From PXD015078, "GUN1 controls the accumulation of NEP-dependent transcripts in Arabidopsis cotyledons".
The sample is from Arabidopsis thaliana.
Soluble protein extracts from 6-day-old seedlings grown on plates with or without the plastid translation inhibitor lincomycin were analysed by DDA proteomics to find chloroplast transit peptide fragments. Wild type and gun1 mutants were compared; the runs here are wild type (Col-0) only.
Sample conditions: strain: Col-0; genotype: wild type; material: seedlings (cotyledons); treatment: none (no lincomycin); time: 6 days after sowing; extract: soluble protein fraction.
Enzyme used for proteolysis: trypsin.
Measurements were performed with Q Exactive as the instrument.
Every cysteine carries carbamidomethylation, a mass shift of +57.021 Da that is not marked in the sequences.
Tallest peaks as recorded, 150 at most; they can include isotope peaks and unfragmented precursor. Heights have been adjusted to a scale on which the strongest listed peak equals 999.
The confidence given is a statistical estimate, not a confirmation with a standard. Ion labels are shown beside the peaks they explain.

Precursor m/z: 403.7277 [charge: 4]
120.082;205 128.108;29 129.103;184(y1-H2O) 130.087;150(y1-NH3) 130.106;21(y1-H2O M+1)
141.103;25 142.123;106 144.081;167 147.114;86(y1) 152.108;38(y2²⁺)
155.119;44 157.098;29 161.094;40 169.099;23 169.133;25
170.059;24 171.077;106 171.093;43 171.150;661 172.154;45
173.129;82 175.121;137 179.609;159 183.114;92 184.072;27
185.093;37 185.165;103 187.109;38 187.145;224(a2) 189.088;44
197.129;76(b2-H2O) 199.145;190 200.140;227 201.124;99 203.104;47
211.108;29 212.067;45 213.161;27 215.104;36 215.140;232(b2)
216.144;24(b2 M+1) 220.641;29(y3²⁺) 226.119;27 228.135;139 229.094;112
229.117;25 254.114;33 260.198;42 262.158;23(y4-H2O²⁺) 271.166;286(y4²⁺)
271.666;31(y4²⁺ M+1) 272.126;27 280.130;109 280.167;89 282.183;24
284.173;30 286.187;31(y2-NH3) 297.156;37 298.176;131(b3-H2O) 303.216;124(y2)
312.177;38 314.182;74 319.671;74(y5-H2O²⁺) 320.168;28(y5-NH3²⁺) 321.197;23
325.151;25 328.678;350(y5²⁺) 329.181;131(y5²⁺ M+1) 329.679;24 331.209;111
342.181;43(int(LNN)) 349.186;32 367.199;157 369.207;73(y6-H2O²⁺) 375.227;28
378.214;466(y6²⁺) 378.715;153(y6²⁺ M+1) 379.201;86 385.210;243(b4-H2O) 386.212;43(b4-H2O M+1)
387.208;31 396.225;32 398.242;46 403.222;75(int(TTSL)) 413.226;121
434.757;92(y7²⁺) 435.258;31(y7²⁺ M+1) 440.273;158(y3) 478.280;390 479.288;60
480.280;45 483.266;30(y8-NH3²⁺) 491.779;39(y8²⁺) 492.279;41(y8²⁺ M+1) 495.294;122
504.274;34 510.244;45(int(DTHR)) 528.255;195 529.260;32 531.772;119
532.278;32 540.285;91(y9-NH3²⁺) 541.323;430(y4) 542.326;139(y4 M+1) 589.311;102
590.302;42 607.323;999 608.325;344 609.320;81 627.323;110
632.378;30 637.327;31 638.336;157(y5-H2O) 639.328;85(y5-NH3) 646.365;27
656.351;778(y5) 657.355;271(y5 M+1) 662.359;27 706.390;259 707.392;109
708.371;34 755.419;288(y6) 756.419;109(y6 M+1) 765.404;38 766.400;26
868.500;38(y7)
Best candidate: LTTSLNNLVDTHRK
Conf.: 0.99
Modifications: none; Calculated mass: 1610.8740 Da; Precursor error: +4.8 ppm; Backbone bonds with an ion: 9 of 13; Order taken from the database: L1-T2, T3-N6